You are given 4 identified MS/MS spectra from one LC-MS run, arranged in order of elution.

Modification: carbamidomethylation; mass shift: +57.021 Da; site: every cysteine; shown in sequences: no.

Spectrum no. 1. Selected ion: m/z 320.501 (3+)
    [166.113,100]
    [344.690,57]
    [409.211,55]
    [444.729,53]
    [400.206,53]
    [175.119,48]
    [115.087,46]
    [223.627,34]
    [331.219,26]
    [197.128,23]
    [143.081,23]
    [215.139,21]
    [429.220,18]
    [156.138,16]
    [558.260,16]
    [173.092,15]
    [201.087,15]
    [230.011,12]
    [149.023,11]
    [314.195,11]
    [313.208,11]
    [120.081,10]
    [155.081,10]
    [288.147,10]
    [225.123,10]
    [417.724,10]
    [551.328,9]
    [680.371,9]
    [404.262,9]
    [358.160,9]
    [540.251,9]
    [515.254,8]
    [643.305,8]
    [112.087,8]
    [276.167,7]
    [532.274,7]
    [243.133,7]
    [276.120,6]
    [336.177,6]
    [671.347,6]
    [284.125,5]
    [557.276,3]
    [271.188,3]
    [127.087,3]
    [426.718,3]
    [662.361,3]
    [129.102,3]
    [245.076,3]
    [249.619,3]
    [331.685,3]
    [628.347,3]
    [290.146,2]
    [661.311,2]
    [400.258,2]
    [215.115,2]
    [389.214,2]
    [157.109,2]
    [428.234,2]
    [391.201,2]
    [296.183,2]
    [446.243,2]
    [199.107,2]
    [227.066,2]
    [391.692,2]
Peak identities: Imm-R-NH3 = 112.087; a2+ = 115.087; b2+ = 143.081; y1-H2O+ = 157.109; y2++ = 166.113; internal-AE-CO = 173.092; y1+ = 175.119; internal-AE = 201.087; y3-NH3++ = 215.115; internal-EL-CO = 215.139; y3++ = 223.627; internal-EL-H2O = 225.123; internal-ED-H2O = 227.066; internal-EL = 243.133; internal-ED = 245.076; y4++ = 288.147; y2-H2O+ = 313.208; y2-NH3+ = 314.195; y2+ = 331.219; y5-NH3++ = 336.177; y5++ = 344.690; internal-LED = 358.160; y6-H2O++ = 400.206; y6++ = 409.211; y3-H2O+ = 428.234; y3-NH3+ = 429.220; y7++ = 444.729; y3+ = 446.243; y4-H2O+ = 557.276; y4-NH3+ = 558.260; y5-NH3+ = 671.347
Putative peptide: AAELEDRR
Conf.: 0.99

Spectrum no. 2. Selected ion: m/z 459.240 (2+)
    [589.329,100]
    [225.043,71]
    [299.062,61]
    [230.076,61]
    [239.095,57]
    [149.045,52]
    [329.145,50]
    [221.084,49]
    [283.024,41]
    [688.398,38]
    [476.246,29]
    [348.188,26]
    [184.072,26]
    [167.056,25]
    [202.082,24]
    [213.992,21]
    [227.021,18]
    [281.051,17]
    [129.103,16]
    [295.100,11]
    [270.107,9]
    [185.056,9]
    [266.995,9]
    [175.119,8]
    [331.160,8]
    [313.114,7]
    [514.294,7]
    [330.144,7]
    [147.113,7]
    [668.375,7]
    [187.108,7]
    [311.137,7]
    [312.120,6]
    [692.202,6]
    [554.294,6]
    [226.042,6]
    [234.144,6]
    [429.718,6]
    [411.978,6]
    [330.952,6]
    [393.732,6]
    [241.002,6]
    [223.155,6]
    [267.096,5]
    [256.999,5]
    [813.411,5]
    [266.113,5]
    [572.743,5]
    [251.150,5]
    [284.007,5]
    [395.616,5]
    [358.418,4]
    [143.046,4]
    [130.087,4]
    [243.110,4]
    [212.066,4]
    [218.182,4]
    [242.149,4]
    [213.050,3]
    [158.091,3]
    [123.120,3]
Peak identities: y1-H2O+ = 129.103; y1-NH3+ = 130.087; y1+ = 147.113; a2+ = 202.082; b2-H2O+ = 212.066; b2-NH3+ = 213.050; b2+ = 230.076; y2+ = 234.144; b3-H2O+ = 311.137; b3-NH3+ = 312.120; b3+ = 329.145; y3-NH3+ = 331.160; y3+ = 348.188; y4+ = 476.246; y5+ = 589.329; y6+ = 688.398
Putative peptide: NDVIQNSK
Conf.: 0.90

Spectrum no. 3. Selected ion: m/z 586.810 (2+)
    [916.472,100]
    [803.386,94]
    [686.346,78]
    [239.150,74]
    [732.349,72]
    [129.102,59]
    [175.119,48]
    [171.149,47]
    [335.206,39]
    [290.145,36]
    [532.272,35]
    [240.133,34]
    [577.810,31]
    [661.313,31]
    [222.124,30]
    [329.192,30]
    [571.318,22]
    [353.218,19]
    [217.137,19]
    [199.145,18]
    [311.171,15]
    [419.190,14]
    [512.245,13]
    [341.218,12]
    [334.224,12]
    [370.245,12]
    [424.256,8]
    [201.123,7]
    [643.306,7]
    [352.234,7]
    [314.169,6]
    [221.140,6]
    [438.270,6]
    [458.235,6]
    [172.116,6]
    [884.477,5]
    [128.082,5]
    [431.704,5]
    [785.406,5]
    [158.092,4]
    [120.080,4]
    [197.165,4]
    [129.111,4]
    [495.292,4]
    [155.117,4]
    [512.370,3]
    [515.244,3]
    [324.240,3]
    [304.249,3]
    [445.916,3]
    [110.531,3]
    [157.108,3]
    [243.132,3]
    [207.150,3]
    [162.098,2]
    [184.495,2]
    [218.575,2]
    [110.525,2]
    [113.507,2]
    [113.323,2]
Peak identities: y1-H2O+ = 157.108; y1-NH3+ = 158.092; y1+ = 175.119; internal-EL = 243.132; y2+ = 290.145; internal-AEL = 314.169; y3+ = 419.190; y4-NH3+ = 515.244; y4+ = 532.272; y5-H2O+ = 643.306; y5+ = 661.313; y6+ = 732.349; y7+ = 803.386; y8+ = 916.472
Putative peptide: [Carbamyl]-GRLAAELEDR
Conf.: 0.90

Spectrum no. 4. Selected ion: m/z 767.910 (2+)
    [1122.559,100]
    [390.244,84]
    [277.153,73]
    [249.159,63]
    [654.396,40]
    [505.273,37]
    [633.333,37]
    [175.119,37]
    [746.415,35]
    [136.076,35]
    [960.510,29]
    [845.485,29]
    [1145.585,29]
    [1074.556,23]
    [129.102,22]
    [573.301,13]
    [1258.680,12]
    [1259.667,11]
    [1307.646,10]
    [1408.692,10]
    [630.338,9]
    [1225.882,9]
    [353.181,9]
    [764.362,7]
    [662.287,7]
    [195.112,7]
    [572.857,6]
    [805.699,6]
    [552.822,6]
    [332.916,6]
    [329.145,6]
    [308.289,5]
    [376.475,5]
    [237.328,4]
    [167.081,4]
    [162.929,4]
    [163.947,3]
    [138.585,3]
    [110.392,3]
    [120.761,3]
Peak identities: Imm-Y = 136.076; y1+ = 175.119; a2+ = 249.159; b2+ = 277.153; internal-NDV = 329.145; b3+ = 390.244; y4+ = 505.273; y10++ = 573.301; y5+ = 633.333; y6+ = 746.415; y7+ = 845.485; y8+ = 960.510; y9+ = 1074.556; b10+ = 1145.585; y11+ = 1258.680
Putative peptide: LYLANDVIQN[Deamidated]SKR
Conf.: 0.99

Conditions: organism=Homo sapiens. These are HCD spectra.